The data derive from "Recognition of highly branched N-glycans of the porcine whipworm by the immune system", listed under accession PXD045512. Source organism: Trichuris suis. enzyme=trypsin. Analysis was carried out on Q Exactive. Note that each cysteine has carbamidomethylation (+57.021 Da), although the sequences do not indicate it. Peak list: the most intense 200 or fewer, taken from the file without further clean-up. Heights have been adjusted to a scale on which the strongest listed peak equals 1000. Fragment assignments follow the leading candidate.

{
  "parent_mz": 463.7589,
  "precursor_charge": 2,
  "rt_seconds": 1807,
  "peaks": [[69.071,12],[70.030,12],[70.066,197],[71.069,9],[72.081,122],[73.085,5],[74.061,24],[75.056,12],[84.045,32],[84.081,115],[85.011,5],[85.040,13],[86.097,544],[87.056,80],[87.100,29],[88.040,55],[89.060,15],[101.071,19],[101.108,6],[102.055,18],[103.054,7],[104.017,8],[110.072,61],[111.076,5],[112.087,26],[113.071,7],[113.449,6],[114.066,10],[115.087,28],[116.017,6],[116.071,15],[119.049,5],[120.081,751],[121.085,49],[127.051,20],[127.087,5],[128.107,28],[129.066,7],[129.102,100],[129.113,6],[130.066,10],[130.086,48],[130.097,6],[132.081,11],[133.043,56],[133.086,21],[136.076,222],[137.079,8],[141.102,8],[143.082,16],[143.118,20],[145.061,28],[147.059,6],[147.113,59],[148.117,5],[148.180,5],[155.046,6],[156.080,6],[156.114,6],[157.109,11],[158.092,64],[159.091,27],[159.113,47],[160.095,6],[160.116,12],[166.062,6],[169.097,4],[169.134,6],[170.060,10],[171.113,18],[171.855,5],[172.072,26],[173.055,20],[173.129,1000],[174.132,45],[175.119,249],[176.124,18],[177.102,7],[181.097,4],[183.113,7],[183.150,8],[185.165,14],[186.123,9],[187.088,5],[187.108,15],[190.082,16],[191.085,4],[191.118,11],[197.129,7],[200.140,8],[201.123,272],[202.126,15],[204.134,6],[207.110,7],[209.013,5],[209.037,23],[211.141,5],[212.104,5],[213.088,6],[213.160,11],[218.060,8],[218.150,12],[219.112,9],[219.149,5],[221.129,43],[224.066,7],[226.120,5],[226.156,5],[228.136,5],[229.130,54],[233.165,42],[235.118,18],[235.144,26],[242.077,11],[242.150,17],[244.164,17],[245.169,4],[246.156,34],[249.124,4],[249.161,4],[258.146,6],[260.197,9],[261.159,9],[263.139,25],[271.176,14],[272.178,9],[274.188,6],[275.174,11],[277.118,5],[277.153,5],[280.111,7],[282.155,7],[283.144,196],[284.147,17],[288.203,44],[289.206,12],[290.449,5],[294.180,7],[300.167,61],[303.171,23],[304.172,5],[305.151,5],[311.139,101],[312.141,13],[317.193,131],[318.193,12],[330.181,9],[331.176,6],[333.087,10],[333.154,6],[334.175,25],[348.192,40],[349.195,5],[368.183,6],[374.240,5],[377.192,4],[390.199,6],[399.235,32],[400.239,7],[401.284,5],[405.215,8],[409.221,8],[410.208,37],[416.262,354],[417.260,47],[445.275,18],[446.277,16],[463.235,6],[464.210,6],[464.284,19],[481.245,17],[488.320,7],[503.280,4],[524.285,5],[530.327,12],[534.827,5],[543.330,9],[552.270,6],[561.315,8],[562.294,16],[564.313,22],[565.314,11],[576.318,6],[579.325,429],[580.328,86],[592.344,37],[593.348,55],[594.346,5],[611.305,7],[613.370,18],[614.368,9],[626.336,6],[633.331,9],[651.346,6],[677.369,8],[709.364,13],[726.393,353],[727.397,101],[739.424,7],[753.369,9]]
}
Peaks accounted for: 72.081 is immonium V; 73.085 is immonium V 13C; 86.097 is immonium L/I; 87.100 is immonium L/I 13C; 112.087 is immonium R-NH3; 115.087 is int(AA-CO); 120.081 is immonium F; 121.085 is immonium F 13C; 129.113 is immonium R; 136.076 is immonium Y; 137.079 is immonium Y 13C; 143.082 is int(AA); 143.118 is int(VA-CO); 157.109 is y1-H2O; 158.092 is y1-NH3; 171.113 is int(VA); 173.129 is a2; 174.132 is a2 13C; 175.119 is y1; 176.124 is y1 13C; 183.113 is b2-H2O; 201.123 is b2; 202.126 is b2 13C; 229.130 is y2-NH3; 233.165 is int(LF-CO); 235.144 is int(YV-CO); 242.150 is int(VAA); 246.156 is y2; 261.159 is int(LF); 263.139 is int(YV); 283.144 is int(FY-CO); 284.147 is int(FY-CO) 13C; 300.167 is y3-NH3; 311.139 is int(FY); 312.141 is int(FY) 13C; 317.193 is y3; 318.193 is y3 13C; 330.181 is b3-H2O; 334.175 is int(YVA); 348.192 is b3; 349.195 is b3 13C; 399.235 is y4-NH3; 400.239 is y4-NH3 13C; 405.215 is int(YVAA); 410.208 is int(FYV); 416.262 is y4; 481.245 is int(FYVA); 562.294 is y5-NH3; 579.325 is y5; 580.328 is y5 13C; 709.364 is y6-NH3; 726.393 is y6; 727.397 is y6 13C
Rank 1: SLFYVAAR
Assignment confidence: 99%
Modifications: none
Molecular formula: C44H67N11O11
Intensity explained: 71%
Order not shown by the fragments: S1-L2